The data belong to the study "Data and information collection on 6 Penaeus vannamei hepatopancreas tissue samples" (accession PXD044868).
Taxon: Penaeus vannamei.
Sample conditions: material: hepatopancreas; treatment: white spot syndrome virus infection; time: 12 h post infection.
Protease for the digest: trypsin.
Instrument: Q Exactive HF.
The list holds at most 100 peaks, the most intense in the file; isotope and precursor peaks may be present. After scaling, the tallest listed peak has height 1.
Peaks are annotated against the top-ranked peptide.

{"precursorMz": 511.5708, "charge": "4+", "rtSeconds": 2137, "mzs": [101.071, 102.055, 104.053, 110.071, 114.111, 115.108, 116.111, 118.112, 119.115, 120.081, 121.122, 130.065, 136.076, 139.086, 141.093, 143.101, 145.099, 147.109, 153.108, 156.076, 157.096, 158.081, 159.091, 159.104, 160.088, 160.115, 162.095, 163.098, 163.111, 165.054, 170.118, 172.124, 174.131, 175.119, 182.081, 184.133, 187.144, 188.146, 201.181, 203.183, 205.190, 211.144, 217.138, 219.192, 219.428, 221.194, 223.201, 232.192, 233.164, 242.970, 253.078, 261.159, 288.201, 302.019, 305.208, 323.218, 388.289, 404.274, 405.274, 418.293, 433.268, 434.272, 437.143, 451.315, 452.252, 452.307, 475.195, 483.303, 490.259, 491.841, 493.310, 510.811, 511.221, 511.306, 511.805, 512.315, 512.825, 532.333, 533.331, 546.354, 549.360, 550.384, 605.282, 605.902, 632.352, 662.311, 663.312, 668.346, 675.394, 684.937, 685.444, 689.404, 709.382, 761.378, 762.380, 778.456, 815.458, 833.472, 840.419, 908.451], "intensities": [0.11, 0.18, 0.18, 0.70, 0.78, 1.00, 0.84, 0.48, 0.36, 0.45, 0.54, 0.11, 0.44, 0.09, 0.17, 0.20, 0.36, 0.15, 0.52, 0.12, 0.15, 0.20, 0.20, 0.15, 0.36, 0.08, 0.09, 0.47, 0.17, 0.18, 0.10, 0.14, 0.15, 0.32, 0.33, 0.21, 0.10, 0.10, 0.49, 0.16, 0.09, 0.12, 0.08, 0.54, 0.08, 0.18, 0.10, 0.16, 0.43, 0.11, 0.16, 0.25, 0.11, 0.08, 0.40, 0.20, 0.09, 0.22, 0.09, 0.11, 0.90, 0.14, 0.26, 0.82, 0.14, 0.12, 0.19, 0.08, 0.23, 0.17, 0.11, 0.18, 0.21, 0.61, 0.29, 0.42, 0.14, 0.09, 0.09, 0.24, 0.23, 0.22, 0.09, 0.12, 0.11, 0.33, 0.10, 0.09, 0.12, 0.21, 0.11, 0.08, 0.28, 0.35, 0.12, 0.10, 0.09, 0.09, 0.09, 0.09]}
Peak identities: reporter ion = 115.11 | b1 = 433.27 | reporter ion = 116.11 | y1 = 451.32 | reporter ion = 114.11 | reporter ion = 121.12 | reporter ion = 118.11 | reporter ion = 119.12 | b2 = 546.35 | y4 2+ = 549.36 | y5 3+ = 404.27 | y2 = 550.38 | y7 2+ = 684.94 | immonium E = 102.06 | y3 2+ = 491.84 | b1 iso1 = 434.27 | y5 2+ = 605.90 | b3 = 675.39 | immonium Q = 101.07 | y7 2+ iso1 = 685.44 | b5-H2O = 815.46 | b5 = 833.47
Proposed sequence: [iTRAQ8plex]-QLEGTLDK[iTRAQ8plex]VK[iTRAQ8plex]
P(correct): 0.99
Mods: an iTRAQ 8-plex tag on the N-terminus, an iTRAQ 8-plex tag on K8 and an iTRAQ 8-plex tag on K10 | Formula: C70[13C]21H159N22[15N]3O26 | Protein match: Putative ribosome-binding protein 1 isoform X4 (C7M84_002150, A0A3R7N799) | Species: Penaeus vannamei